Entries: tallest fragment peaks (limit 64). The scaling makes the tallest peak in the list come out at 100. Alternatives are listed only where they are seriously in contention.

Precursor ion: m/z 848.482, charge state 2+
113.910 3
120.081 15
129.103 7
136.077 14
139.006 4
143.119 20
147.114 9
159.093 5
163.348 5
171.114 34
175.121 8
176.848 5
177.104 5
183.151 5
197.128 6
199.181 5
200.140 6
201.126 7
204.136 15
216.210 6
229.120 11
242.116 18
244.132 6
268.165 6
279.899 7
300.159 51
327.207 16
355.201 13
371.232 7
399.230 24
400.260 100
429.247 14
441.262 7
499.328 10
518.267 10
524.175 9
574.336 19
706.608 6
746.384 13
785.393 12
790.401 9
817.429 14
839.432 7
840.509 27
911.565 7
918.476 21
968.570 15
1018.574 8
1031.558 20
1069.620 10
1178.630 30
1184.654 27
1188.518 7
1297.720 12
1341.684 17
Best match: GLEVIDTGAPIMVPVGK
Probability correct: 0.99
Close rivals: none
Elemental formula: C76H130N18O23S; Calculated mass: 1694.9277 Da; Matched intensity: 51%; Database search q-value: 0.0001; Order not fixed by the main ion series: G1-L2, G8-A9, P10-M12, P14-V15
Explained peaks: 147.114: y1 +K; 204.136: y2 +G; 400.260: y4 +PV; 499.328: y5 +V; 840.509: y8 +PIM; 968.570: y10 +GA; 1069.620: y11 +T; 1184.654: y12 +D; 1297.720: y13 +I; 171.114: b2 +GL; 300.159: b3 +E; 399.230: b4 +V; 129.103: y1-H2O; 143.119: a2; 371.232: a4; 197.128: internal-VP; 201.126: internal-EV-CO; 229.120: internal-EV
Another precursor seems to contribute: SPGLYFLTAGDQGTLR (2+, m/z 848.45): 175.121: y1; 242.116: b3; 355.201: b4; 518.267: b5; 574.336: y5; 746.384: y7; 817.429: y8; 918.476: y9; 1031.558: y10; 1178.630: y11

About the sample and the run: The protease here was trypsin. Fragmentation by HCD; spectra measured on Orbitrap Fusion.